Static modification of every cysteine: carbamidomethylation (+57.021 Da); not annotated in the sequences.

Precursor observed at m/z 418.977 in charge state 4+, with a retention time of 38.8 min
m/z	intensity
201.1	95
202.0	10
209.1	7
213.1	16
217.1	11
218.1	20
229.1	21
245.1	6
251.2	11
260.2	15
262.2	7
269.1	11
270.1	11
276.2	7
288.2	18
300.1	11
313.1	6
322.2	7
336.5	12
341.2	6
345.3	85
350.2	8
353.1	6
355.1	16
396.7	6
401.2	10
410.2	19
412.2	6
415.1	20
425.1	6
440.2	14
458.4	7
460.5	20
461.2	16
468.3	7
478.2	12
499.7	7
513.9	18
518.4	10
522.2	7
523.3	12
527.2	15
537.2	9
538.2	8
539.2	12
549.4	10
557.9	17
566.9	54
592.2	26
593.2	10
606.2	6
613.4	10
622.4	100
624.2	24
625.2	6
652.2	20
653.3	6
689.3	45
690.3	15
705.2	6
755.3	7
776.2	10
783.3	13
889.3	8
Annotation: 218.1 -> y2 +AK, 355.1 -> y3 +H, 468.3 -> y4 +L, 539.2 -> y5 +A, 652.2 -> y6 +L, 783.3 -> y7 +M, 460.5 -> y8(2+) +H, 518.4 -> y9(2+) +D, 566.9 -> y10(2+) +P, 300.1 -> b3 +AID, 201.1 -> y2-17, 522.2 -> y5-17, 523.3 -> b5-18, 653.3 -> y6+i
Suggested sequence: AIDIQPDHMLALHAK, 0.99
Mods: none
Molecular formula: C74H121N21O21S
Calculated monoisotopic mass: 1671.8767 Da
Bond coverage: 10 of 14

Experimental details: The origin of the sample is Bacillus subtilis subsp. subtilis NCIB 3610 = ATCC 6051 = DSM 10. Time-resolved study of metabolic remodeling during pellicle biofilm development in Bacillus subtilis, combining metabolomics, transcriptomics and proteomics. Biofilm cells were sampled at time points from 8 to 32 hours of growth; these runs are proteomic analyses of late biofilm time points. Cell pellets lysed in 6 M guanidine HCl with heating, methanol precipitation, reduction/alkylation (TCEP/CAA) in urea, overnight trypsin digestion, Strata-X desalting; peptides analysed by nanoLC-MS/MS on Orbitrap instruments. The sample: strain: NCIB 3610; material: pellicle biofilm cells; time: 28 h. Digest: trypsin. MS/MS fragmentation: HCD. Fragment tolerance: 0.5 m/z.